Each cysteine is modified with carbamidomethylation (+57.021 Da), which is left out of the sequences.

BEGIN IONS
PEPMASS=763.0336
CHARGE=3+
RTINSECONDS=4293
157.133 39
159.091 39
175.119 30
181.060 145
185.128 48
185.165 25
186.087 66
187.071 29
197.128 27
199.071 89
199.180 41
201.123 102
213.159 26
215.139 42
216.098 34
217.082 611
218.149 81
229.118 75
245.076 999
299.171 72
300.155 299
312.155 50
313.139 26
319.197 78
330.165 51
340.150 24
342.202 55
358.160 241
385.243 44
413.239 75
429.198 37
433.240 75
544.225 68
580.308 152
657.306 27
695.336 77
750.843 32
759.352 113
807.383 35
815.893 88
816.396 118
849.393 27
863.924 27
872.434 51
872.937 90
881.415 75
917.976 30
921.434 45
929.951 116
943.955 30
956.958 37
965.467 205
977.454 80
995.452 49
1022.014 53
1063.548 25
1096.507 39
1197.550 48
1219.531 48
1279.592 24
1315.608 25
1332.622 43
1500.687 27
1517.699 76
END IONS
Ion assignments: -
Shortlist: unidentified
Precursor neutral mass: 2286.079 Da

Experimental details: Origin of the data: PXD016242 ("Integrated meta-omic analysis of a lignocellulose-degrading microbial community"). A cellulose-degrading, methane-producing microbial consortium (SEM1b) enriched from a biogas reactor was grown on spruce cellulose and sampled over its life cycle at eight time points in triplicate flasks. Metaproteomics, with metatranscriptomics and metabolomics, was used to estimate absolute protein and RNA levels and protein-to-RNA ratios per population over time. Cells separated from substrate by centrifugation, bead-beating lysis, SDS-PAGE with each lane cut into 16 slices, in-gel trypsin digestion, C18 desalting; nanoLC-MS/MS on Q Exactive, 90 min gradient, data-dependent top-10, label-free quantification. Cleavage enzyme: trypsin. Setup: Q Exactive, HCD.